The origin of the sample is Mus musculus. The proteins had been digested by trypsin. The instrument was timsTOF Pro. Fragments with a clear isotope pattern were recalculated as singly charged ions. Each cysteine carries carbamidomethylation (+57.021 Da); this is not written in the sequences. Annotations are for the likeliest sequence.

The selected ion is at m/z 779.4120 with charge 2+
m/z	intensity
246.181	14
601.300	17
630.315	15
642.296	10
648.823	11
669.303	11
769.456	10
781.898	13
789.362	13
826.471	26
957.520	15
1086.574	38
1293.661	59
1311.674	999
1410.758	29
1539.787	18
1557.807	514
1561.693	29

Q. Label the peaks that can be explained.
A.
- y2, 246.181
- y7, 769.456
- y8, 826.471
- y9, 957.520
- y10, 1086.574
- y12, 1311.674
- y13, 1410.758
- b5, 601.300
- b7, 789.362
- y12-H2O, 1293.661
- prec, 1557.807
- internal PQEMGV, 642.296

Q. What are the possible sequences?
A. FVPQEMGVHTVSVK - high, 99%

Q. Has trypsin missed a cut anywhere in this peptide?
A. No.